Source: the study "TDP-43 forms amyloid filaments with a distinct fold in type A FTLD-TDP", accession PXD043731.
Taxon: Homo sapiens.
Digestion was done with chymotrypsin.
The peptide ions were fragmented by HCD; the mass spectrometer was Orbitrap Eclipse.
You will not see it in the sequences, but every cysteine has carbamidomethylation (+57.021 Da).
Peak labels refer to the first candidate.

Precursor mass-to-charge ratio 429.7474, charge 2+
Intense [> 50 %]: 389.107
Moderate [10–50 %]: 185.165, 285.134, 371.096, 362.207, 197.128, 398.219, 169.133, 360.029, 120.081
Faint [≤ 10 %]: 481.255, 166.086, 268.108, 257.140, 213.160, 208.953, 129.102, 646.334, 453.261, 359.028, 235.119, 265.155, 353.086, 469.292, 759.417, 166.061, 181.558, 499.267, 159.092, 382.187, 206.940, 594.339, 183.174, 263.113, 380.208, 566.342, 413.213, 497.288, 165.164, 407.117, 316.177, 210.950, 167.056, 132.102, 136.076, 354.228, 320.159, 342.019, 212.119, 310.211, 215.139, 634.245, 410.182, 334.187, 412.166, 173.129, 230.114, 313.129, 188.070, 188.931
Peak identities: y1 +F at 166.086, y2 +V at 265.155, y3 +P at 362.207, y4 +H at 499.267, y5 +F at 646.334, y6 +I at 759.417, b2 +VI at 213.160, b4 +FH at 497.288, b5 +P at 594.339, y4-H2O at 481.255, a2 at 185.165, a4 at 469.292, a5 at 566.342, internal-HPV at 334.187, internal-FHP at 382.187, internal-IFH at 398.219, F immonium at 120.081
First choice: VIFHPVF (confidence 99%)
Chemical formula: C45H63N9O8; Calculated monoisotopic mass: 857.4800 Da; Precursor mass error: +0.3 ppm; Explained intensity: 33%; Cleavages seen: 6 of 6; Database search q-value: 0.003; From protein: Platelet-activating factor acetylhydrolase IB subunit beta (PAFAH1B1, P43034); Residues: 114-120; Precursor neutral mass: 857.480 Da; Cleavage: one end was not made by the enzyme; Order not fixed by the main ion series: none